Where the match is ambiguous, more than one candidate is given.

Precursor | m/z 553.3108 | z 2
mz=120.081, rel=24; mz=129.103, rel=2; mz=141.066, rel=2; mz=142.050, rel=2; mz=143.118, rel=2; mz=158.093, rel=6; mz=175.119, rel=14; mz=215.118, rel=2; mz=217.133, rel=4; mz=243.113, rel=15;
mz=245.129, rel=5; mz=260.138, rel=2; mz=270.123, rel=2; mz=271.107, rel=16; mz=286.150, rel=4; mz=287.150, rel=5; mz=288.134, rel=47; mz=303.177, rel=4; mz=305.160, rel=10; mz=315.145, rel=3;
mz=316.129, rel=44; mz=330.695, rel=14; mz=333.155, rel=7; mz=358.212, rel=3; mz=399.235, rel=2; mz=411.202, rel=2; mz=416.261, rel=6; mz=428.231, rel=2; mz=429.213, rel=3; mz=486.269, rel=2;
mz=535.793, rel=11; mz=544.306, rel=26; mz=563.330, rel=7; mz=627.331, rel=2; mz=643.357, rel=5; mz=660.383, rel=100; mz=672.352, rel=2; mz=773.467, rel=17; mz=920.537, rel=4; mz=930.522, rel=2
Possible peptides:
1. (+57.02)-QFLPFLQR, probability 70%
Peaks accounted for:
mz=120.081, rel=24, annotation=imm F; mz=129.103, rel=2, annotation=none; mz=141.066, rel=2, annotation=none; mz=142.050, rel=2, annotation=none; mz=143.118, rel=2, annotation=none; mz=158.093, rel=6, annotation=a1; mz=175.119, rel=14, annotation=y1; mz=215.118, rel=2, annotation=none; mz=217.133, rel=4, annotation=int. PF-CO; mz=243.113, rel=15, annotation=none;
mz=245.129, rel=5, annotation=int. PF; mz=260.138, rel=2, annotation=none; mz=270.123, rel=2, annotation=none; mz=271.107, rel=16, annotation=none; mz=286.150, rel=4, annotation=y2-NH3; mz=287.150, rel=5, annotation=none; mz=288.134, rel=47, annotation=none; mz=303.177, rel=4, annotation=y2; mz=305.160, rel=10, annotation=a2; mz=315.145, rel=3, annotation=b2-H2O;
mz=316.129, rel=44, annotation=b2-NH3; mz=330.695, rel=14, annotation=y5++; mz=333.155, rel=7, annotation=b2; mz=358.212, rel=3, annotation=int. FLP; mz=399.235, rel=2, annotation=y3-NH3; mz=411.202, rel=2, annotation=none; mz=416.261, rel=6, annotation=y3; mz=428.231, rel=2, annotation=b3-H2O; mz=429.213, rel=3, annotation=b3-NH3; mz=486.269, rel=2, annotation=int. PFLQ;
mz=535.793, rel=11, annotation=none; mz=544.306, rel=26, annotation=precursor-H2O++; mz=563.330, rel=7, annotation=y4; mz=627.331, rel=2, annotation=none; mz=643.357, rel=5, annotation=y5-NH3; mz=660.383, rel=100, annotation=y5; mz=672.352, rel=2, annotation=b5-H2O; mz=773.467, rel=17, annotation=y6; mz=920.537, rel=4, annotation=y7; mz=930.522, rel=2, annotation=none

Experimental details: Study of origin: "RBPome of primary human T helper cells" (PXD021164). The sample was sourced from Homo sapiens. The study maps RNA-binding proteins (the RBPome) of primary T helper cells by UV crosslinking followed by oligo-dT RNA interactome capture and orthogonal organic phase separation. This human RNA interactome capture subset compares UV-crosslinked with non-crosslinked CD4+ T cell blasts cultured under TH0 conditions from separate donors, plus one induced regulatory T cell sample. UV crosslinking, oligo-dT capture, RNase A elution, acetone precipitation, urea denaturation, reduction/alkylation, Lys-C/trypsin digestion, C18 StageTip; EASY-nLC 1000, 50 cm C18 column, 100-min gradient, Q Exactive HF-X, DDA top 12 HCD, positive mode. Sample details: material: CD4+ T helper cells (TH0 culture); treatment: UV crosslinking; extract: oligo-dT RNA interactome capture eluate, RNase treated. The peptides result from digestion with trypsin. Tandem mass spectra were obtained by HCD.